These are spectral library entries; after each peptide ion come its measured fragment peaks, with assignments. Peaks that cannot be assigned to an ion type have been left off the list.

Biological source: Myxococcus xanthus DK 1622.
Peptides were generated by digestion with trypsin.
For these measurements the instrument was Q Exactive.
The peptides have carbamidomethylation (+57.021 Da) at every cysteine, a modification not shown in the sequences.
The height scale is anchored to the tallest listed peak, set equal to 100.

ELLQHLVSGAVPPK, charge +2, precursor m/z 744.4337
1147.646|15 <b11>
1132.644|2 <y11>
1129.629|3 <b11-H2O>
1048.581|13 <b10>
1031.544|2 <b10-NH3>
1030.567|4 <b10-H2O>
1004.591|6 <y10>
959.531|2 <b9-H2O>
920.518|2 <b8>
867.531|5 <y9>
833.487|8 <b7>
815.473|2 <b7-H2O>
735.913|3 <precursor-NH3 2+>
734.420|11 <b6>
716.402|1 <b6-H2O>
655.375|4 <y7>
621.337|7 <b5>
593.339|3 <a5>
558.315|2 <y11-NH3 2+>
557.821|2 <y11-H2O 2+>
502.798|4 <y10 2+>
356.219|2 <b3>
341.218|100 <y3>
323.208|5 <y3-H2O>
251.151|2 <int. HL>
244.166|25 <y2>
243.134|9 <b2>
242.149|3 <int. LQ>
226.155|3 <y2-H2O>
215.139|7 <a2>
197.129|3 <int. VP>
195.113|3 <int. PP>
147.113|7 <y1>
130.086|3 <y1-NH3>
129.102|8 <y1-H2O>
110.072|7 <H immonium>
Match confidence: secure

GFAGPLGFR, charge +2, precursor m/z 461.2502
717.405|47 <y7>
646.367|38 <y6>
589.345|21 <y5>
492.293|10 <y4>
379.210|17 <y3>
323.687|3 <y6 2+>
295.177|26 <y5 2+>
276.134|8 <b3>
205.097|53 <b2>
177.102|100 <a2>
175.120|19 <y1>
158.092|2 <y1-NH3>
155.082|3 <int. GP>
129.066|3 <int. AG>
127.087|4 <int. GP-CO>
120.081|73 <F immonium>
86.097|99 <L/I immonium>
70.066|75 <P immonium>
Match confidence: secure

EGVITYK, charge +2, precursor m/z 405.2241
524.308|12 <y4>
411.223|30 <y3>
310.176|14 <y2>
268.130|2 <b3-H2O>
265.118|2 <int. TY>
237.123|8 <int. TY-CO>
215.139|2 <int. IT>
197.128|2 <int. IT-H2O>
187.072|4 <b2>
169.061|6 <b2-H2O>
159.077|2 <a2>
147.113|39 <y1>
136.076|8 <Y immonium>
130.086|16 <y1-NH3>
129.102|27 <y1-H2O>
102.055|8 <a1>
86.097|100 <L/I immonium>
84.081|15 <K-NH3 immonium>
84.045|6 <E-H2O immonium>
74.061|4 <T immonium>
72.082|56 <V immonium>
Match confidence: secure